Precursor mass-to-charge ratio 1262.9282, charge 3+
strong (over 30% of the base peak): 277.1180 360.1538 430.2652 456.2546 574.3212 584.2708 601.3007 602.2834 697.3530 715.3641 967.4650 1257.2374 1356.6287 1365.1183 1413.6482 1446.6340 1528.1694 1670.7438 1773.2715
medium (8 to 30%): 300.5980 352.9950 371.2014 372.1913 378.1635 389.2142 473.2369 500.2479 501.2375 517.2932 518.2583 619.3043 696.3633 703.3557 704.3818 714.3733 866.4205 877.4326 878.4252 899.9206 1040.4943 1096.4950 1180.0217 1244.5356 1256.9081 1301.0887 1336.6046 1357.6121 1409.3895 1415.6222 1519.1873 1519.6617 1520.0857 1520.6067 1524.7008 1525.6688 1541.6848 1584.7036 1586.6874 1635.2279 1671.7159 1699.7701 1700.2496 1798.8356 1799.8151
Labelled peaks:
| m/z | ion |
|---|---|
| 277.1180 | int(FE) |
| 360.1538 | int(FET-18) |
| 371.2014 | b3-18 |
| 372.1913 | b3-17 |
| 378.1635 | int(FET) |
| 389.2142 | b3 |
| 430.2652 | y4 |
| 500.2479 | b4-18 |
| 501.2375 | b4-17 |
| 517.2932 | y5 |
| 518.2583 | b4 |
| 574.3212 | y6 |
| 601.3007 | b5-18 |
| 602.2834 | b5-17 |
| 619.3043 | b5 |
| 703.3557 | y7 |
| 714.3733 | b6-18 |
| 715.3641 | b6-17 |
| 866.4205 | y8 |
| 877.4326 | b7-18 |
| 878.4252 | b7-17 |
| 899.9206 | y16(2+) |
| 967.4650 | y9 |
| 1040.4943 | b8-18 |
| 1096.4950 | y10 |
| 1180.0217 | y22(2+) |
| 1244.5356 | y23(2+) |
| 1256.9081 | precursor-18(3+) |
| 1257.2374 | precursor-17(3+) |
| 1301.0887 | y24(2+) |
| 1336.6046 | y25(2+) |
| 1356.6287 | y12 |
| 1365.1183 | y26(2+) |
| 1413.6482 | y13 |
| 1446.6340 | y27(2+) |
| 1519.1873 | y28-18(2+) |
| 1519.6617 | y28-17(2+) |
| 1524.7008 | y14-17 |
| 1528.1694 | y28(2+) |
| 1541.6848 | y14 |
| 1584.7036 | y29(2+) |
| 1635.2279 | y30(2+) |
| 1670.7438 | y15 |
| 1699.7701 | y31(2+) |
| 1773.2715 | y32(2+) |
| 1798.8356 | y16 |
Candidate: QIFETIYYGALEASCDLAKEQGPYETYEGSPVSK (near certain)
Precursor mass error: -0.8 ppm; Share of listed intensity explained: 78%; Backbone bonds with an ion: 23 of 33; Taxon: Homo sapiens; Precursor neutral mass: 3785.763 Da; Order not shown by the fragments: Q1-I2, A13-A18, P23-Y24, P31-K34

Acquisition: This sample is of Homo sapiens origin. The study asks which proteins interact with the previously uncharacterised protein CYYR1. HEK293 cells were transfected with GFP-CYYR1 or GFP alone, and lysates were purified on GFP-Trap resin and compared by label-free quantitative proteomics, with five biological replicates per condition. Experimental condition: strain: HEK293; material: cell lysate; extract: GFP-Trap affinity pull-down. The sample was digested using trypsin. Mass spectrometer Q Exactive HF-X, fragmentation HCD.